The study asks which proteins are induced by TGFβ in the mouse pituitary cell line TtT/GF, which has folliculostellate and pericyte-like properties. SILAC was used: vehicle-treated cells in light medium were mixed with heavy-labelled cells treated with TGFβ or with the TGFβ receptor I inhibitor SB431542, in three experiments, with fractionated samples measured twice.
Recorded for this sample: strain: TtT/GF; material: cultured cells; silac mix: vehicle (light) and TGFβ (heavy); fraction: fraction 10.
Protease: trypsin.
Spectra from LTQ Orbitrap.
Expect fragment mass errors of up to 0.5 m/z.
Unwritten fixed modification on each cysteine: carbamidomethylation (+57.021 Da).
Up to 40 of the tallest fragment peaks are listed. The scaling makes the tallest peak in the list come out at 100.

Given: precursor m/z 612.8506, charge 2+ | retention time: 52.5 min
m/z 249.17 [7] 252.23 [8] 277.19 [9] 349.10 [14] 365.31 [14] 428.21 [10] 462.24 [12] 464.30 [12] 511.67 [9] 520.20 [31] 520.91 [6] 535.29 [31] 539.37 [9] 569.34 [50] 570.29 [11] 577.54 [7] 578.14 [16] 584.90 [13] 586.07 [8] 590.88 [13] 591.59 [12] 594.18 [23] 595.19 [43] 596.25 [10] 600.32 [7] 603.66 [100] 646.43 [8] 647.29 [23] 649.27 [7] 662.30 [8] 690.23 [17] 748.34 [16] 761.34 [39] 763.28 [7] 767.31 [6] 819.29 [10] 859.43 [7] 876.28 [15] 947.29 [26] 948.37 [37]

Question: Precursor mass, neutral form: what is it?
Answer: Take the m/z, subtract 1.00728, multiply what remains by 2, and you get 1223.687 Da.

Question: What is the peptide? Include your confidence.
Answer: YLEATGQLPVK(+6), probability 99%

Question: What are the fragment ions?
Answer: a2+ = 249.17, y3+ = 349.10, y4+ = 462.24, b5+ = 578.14, parent-H2O++ = 603.66, y6+ = 647.29, y7+ = 748.34, b7+ = 763.28, y8+ = 819.29, b8-NH3+ = 859.43, b8+ = 876.28, y9+ = 948.37

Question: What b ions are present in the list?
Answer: b5, b7 and b8.

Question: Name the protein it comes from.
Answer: Elongation factor G, mitochondrial (Gfm1, Q8K0D5), residues 735 to 745.